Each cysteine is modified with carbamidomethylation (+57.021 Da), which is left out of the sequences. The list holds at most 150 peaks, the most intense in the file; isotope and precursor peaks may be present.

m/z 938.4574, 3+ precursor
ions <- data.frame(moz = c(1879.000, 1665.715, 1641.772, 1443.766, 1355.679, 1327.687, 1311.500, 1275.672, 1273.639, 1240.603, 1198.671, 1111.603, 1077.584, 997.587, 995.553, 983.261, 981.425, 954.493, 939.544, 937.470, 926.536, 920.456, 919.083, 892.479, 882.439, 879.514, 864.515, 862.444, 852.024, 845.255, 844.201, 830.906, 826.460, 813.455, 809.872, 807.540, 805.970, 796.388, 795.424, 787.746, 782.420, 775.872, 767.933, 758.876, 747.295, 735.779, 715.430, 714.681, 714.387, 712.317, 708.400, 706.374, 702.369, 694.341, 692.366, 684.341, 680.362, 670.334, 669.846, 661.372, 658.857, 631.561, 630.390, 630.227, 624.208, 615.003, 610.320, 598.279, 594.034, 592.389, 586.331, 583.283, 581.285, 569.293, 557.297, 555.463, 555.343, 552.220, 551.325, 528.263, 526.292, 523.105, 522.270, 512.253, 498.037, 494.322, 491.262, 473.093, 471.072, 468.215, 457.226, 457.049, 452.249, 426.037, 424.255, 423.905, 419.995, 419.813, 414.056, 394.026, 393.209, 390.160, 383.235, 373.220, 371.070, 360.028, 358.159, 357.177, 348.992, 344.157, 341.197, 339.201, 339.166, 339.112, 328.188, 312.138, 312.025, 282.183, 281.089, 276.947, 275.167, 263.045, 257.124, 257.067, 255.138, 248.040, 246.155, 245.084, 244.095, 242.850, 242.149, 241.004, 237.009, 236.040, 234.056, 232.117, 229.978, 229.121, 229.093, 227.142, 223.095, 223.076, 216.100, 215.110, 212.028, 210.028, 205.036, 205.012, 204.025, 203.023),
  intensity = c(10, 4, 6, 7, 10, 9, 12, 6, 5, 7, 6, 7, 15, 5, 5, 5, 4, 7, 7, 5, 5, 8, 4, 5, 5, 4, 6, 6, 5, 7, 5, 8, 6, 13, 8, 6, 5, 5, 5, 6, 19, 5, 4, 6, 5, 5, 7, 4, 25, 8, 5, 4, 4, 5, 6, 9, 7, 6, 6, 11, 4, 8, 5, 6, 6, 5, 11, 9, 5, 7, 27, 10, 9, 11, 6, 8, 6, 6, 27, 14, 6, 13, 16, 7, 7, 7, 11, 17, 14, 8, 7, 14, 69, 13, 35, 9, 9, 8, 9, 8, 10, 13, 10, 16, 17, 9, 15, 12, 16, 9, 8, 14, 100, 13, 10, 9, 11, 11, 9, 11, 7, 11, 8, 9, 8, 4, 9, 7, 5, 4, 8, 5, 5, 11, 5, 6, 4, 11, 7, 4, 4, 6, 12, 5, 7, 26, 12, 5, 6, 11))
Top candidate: DLQQLNEIAELYNCNNVLFFEAR (90%)
Mods: only the fixed ones; Calculated mass: 2812.3490 Da; Matched intensity: 14%; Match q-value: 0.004; Neutral mass: 2812.350 Da; Residues whose order the peaks leave open: D1-L2, Q4-I8, A9-V17, L18-F19, F20-E21, A22-R23
Peak annotations: b2+ = 229.121 | y2+ = 246.155 | b3-H2O+ = 339.166 | b3+ = 357.177 | b4-NH3+ = 468.215 | y4+ = 522.270 | b5-NH3+ = 581.285 | b6-H2O+ = 694.341 | y6+ = 782.420 | b8+ = 954.493 | y13-H2O+ = 1641.772

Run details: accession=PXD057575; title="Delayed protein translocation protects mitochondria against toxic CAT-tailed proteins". Sample source (organism): Saccharomyces cerevisiae. Sample conditions: material: cells; treatment: GFP-Trap pull-down of NS-mtGFP; medium: SLac-Ura with 0.5% galactose; time: 20 h growth; extract: on-bead tryptic digest. The sample was digested using trypsin. Instrument for these spectra: impact II. Fragment m/z values are singly charged equivalents where a charge could be assigned, and as recorded otherwise.